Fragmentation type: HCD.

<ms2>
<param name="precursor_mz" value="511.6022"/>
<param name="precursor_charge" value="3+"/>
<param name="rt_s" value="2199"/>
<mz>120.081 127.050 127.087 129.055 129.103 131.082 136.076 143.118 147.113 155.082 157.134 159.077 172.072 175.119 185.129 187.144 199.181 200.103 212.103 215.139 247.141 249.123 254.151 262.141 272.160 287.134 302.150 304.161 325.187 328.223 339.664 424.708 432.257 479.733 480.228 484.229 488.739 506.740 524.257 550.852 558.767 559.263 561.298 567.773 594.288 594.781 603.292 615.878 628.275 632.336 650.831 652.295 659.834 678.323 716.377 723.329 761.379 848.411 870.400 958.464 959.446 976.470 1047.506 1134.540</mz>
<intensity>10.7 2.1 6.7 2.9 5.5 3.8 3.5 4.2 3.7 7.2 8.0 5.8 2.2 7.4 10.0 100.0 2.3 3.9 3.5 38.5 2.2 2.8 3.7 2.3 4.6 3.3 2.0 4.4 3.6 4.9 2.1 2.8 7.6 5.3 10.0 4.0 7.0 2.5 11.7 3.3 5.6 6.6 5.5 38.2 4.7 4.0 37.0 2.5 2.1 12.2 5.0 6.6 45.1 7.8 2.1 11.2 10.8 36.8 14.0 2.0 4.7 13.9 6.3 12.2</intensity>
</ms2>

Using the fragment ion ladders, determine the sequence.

The neutral mass is 1531.785 Da for the 3+ precursor at m/z 511.6022.

Stepping through the y ions from the C-terminus, beginning from water plus a proton (19.018):
y1 175.119: +156.101 = R
y2 304.161: +129.042 = E
y3 432.257: +128.096 = K
y4 561.298: +129.041 = E
y5 632.336: +71.038 = A
y6 761.379: +129.043 = E
y7 848.411: +87.032 = S
y8 976.470: +128.059 = Q
y9 1047.506: +71.036 = A
y10 1134.540: +87.034 = S
Beyond the last y ion, up to the whole peptide (MH+): 398.25 = a stretch that the mass alone does not identify

The b series is read from the N-terminus and starts from a proton (1.007):
b2 215.139: +214.132 = a mass that would fit L/I + T
b3 328.223: +113.084 = L/I

The complement of y 1134.540 lies 71.04 from b 328.223: A

Result: [214.132]LASAQSEAEKER, incomplete where a mass is shown. L stands for leucine or isoleucine, which have the same mass.

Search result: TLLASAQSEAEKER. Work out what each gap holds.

214.132 Da is TL, whose residues add up to 214.132.
Its calculated mass is 1531.784 Da, and the precursor gives 1531.785.

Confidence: very strong, 99%
Interpreted peaks: 131.082 [AS-CO internal], 157.134 [LA-CO internal], 159.077 [AS internal], 175.119 [y(1)], 185.129 [LA internal], 187.144 [a(2)], 200.103 [AQ internal], 215.139 [b(2)], 254.151 [LAS-H2O internal], 272.160 [LAS internal], 287.134 [y(2)-NH3], 304.161 [y(2)], 328.223 [b(3)], 424.708 [y(7)++], 432.257 [y(3)], 479.733 [y(8)-H2O++], 480.228 [y(8)-NH3++], 488.739 [y(8)++], 524.257 [y(9)++], 558.767 [y(10)-H2O++], 559.263 [y(10)-NH3++], 561.298 [y(4)], 567.773 [y(10)++], 594.288 [y(11)-H2O++], 594.781 [y(11)-NH3++], 603.292 [y(11)++], 632.336 [y(5)], 650.831 [y(12)-H2O++], 659.834 [y(12)++], 716.377 [y(13)++], 761.379 [y(6)], 848.411 [y(7)], 958.464 [y(8)-H2O], 959.446 [y(8)-NH3], 976.470 [y(8)], 1047.506 [y(9)], 1134.540 [y(10)]